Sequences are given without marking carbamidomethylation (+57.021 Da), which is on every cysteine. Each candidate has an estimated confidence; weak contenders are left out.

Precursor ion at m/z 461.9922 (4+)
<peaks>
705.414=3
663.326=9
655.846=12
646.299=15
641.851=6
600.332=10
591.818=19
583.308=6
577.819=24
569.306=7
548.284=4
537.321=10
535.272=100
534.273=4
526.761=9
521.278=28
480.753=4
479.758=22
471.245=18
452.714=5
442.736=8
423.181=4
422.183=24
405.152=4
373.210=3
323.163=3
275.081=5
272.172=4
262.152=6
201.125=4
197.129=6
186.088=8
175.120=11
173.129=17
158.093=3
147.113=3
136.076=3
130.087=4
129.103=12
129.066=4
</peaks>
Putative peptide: RAIEREEGQLQLCSR (prob. 0.99)
Elemental formula: C74H129N27O26S
Mass error: +4.0 ppm
Cleavages seen: 7 of 14
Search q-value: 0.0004
Neutral mass: 1843.940 Da
Fragment assignments:
y1: 175.12
y2: 262.15
y3: 422.18
y4: 535.27
y5: 663.33
b7^2: 442.74
b8^2: 471.25
b10^2: 591.82
b11^2: 655.85
y1-17: 158.09
y3-17: 405.15
y5-17: 646.30
y5-18^2: 323.16
b9-17^2: 526.76
b10-17^2: 583.31
int(GQ): 186.09

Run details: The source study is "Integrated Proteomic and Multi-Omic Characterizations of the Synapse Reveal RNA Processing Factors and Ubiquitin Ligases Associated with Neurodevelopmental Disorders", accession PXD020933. Organisms in this study: Homo sapiens and Mus musculus. Sample details: material: cortex; genotype: wild type; treatment: immunoprecipitation with anti-CUL3; time: adult; extract: immunoprecipitate. Proteins were proteolysed with trypsin. The spectra come from Q Exactive, and fragmentation was by HCD.